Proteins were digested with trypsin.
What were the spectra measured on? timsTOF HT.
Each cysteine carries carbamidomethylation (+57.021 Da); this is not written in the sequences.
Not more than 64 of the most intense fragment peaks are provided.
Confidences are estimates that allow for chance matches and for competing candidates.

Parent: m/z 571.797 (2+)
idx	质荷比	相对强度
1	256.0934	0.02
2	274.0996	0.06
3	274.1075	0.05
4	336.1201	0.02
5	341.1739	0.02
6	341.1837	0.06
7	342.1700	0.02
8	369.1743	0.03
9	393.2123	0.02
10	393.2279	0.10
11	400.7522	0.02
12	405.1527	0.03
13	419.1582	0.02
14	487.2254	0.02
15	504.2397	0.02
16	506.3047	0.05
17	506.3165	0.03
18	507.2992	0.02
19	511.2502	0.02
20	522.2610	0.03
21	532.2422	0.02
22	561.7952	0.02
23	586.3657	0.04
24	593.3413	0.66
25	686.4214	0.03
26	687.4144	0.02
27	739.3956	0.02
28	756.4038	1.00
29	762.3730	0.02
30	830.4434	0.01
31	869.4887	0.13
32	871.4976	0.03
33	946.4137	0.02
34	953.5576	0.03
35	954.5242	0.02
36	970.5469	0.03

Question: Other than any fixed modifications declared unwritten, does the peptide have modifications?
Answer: No, there is none to report.

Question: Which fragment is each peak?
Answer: y3 (393.2279), y4 (506.3047), y5 (593.3413), y6 (756.4038), y7 (869.4887), y8 (970.5469), b3 (274.0996), b3-H2O (256.0934), b4-H2O (369.1743), b5-H2O (532.2422)

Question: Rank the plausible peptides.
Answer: GDTLYSIAFR
Confidence in the match: secure, 99%

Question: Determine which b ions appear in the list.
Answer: b3.

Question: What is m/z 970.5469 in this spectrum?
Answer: You are looking at y8 at m/z 970.5469, which corresponds to the last 8 residues (TLYSIAFR), charge 1+.

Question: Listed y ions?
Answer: y3, y4, y5, y6, y7 and y8.